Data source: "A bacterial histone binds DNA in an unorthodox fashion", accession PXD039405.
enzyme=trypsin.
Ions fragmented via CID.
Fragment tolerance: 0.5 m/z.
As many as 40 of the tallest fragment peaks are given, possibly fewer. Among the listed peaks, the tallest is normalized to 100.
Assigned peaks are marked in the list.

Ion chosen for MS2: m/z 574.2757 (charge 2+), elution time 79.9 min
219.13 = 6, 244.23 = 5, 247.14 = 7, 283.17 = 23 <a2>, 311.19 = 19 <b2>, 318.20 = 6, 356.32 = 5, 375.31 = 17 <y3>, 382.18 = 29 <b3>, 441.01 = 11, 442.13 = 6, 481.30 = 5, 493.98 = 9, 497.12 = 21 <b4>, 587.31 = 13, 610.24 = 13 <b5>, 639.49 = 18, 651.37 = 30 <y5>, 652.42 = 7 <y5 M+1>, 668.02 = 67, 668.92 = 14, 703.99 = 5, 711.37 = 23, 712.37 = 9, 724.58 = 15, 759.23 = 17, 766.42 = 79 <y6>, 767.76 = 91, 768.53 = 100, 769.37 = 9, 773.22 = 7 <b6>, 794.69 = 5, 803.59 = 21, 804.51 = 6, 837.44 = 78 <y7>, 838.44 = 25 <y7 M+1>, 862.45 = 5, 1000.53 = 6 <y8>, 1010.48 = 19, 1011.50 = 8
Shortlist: {"M(+15.99)YADIYTVR": 0.99}
Mods: oxidation on M1 | Formula: C51H78N12O16S | Calculated mass: 1146.5379 Da | Error: -1.0 ppm | Explained intensity: 41% | Backbone bonds with an ion: 6 of 8 | Protein: DNA gyrase subunit B (gyrB, Q6MRR8) | Protein's organism: Bdellovibrio bacteriovorus | Observed mass: 1146.537 Da